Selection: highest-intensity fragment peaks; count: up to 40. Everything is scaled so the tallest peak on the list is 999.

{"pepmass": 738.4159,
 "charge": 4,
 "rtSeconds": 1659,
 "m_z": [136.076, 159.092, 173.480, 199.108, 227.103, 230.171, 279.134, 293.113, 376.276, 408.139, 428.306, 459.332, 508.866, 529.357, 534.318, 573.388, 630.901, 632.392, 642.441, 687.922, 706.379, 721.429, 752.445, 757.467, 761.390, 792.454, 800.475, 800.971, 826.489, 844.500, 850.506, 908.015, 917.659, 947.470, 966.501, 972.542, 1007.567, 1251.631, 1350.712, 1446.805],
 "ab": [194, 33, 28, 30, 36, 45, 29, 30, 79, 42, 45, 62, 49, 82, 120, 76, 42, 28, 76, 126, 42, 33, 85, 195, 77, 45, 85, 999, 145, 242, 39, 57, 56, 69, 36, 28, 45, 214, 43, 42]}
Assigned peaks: 136.076 = Imm-Y, 199.108 = int PE-CO, 227.103 = int PE, 230.171 = intact tag, 293.113 = int YE, 376.276 = y1, 408.139 = int YED, 428.306 = b2, 459.332 = y4++, 508.866 = y5++, 529.357 = b3, 534.318 = y10+++, 573.388 = y6++, 630.901 = y7++, 642.441 = b4, 687.922 = y8++, 752.445 = y9++, 757.467 = b5, 792.454 = y10-NH3++, 800.971 = y10++, 826.489 = b6-H2O, 844.500 = b6, 850.506 = y11++, 908.015 = y12++, 917.659 = y4, 972.542 = y13++, 1007.567 = b7, 1251.631 = b9, 1350.712 = b10
Proposed sequence: [TMT6plex]-VVTIDSYEDVPENDEVALK[TMT6plex]K[TMT6plex] (secure)
Mass error: +6.4 ppm | Explained intensity: 87% | Backbone bonds with an ion: 16 of 19 | Precursor neutral mass: 2949.634 Da

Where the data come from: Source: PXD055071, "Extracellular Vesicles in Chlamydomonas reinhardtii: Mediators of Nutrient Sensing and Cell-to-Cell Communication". This sample is of Chlamydomonas reinhardtii origin. The sample: material: extracellular vesicles from culture medium. Protease used: trypsin. Instrument: Orbitrap Fusion (fragmentation by HCD).